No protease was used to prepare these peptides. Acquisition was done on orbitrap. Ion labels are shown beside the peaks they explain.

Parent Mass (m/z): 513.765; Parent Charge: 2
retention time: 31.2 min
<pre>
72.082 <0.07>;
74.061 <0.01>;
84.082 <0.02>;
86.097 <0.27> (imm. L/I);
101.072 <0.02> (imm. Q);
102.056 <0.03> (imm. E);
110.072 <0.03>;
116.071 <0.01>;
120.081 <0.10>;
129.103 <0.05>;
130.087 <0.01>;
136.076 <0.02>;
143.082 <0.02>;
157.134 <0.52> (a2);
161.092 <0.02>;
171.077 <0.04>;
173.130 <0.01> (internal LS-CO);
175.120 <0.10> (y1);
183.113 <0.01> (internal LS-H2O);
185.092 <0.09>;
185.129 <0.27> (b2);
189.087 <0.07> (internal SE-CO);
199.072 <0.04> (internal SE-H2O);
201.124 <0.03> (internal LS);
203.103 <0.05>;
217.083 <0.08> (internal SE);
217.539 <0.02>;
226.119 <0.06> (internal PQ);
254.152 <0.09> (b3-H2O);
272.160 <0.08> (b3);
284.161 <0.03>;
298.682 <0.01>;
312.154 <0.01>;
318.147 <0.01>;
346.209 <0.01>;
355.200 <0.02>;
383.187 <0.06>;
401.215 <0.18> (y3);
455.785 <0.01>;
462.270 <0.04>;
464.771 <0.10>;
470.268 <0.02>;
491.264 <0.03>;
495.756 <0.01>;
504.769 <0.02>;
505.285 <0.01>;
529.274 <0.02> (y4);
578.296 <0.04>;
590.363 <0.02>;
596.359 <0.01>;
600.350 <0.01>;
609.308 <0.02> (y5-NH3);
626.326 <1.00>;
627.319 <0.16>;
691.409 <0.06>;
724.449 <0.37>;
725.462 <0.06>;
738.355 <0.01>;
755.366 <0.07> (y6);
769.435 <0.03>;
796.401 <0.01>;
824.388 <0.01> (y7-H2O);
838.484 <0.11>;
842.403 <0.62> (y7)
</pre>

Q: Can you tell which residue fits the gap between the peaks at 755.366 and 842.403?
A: The peaks are 87.037 apart, matching serine (S) with residue mass 87.032.

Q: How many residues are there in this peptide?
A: It contains 9 residues.

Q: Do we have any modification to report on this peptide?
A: No modifications to list.

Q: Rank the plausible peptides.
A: ALSEPQPER - almost certain, 99%

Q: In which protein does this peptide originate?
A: Serrate RNA effector molecule homolog (SRRT, Q9BXP5), residues 451 to 459.

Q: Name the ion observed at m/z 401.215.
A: You are looking at y3 at m/z 401.215, which corresponds to the last 3 residues (PER), charge 1+.

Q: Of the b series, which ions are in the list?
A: b2 and b3.